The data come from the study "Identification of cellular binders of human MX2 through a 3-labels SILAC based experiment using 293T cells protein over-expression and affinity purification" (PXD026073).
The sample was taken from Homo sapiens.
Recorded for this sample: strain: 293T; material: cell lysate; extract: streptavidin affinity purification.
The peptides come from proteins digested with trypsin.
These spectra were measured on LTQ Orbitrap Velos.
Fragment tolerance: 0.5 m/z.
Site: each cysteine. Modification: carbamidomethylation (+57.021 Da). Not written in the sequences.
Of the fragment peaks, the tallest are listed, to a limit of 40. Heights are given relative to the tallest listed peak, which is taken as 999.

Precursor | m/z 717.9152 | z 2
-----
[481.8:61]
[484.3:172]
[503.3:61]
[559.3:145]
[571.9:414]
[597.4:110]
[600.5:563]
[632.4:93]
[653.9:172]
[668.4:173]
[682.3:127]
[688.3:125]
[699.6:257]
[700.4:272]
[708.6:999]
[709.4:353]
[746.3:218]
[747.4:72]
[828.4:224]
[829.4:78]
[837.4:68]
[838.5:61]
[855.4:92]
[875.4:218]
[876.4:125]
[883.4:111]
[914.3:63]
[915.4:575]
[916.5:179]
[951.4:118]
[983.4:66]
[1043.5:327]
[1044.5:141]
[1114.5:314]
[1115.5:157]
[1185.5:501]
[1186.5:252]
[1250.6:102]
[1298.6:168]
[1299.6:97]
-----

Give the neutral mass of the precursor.
The value is 1433.816 Da, the product of (m/z − 1.00728) and 2.

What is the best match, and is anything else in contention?
K(+8.01)LAAQSCALSLVR(+10.01)
Confidence in the match: confident

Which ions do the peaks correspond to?
y4 = 484.3, b5-NH3 = 503.3, y5 = 597.4, y6 = 668.4, parent-H2O^2 = 708.6, y7 = 828.4, y7 iso1 = 829.4, y8 = 915.4, y8 iso1 = 916.5, b9 = 951.4, y9 = 1043.5, y9 iso1 = 1044.5, y10 = 1114.5, y10 iso1 = 1115.5, y11 = 1185.5, y11 iso1 = 1186.5, b12 = 1250.6, y12 = 1298.6, y12 iso1 = 1299.6

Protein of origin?
ATP-dependent RNA helicase A (DHX9, Q08211), residues 236 to 248.

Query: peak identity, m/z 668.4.
m/z 668.4 is due to y6, that is, the last 6 residues (ALSLVR), charge 1+.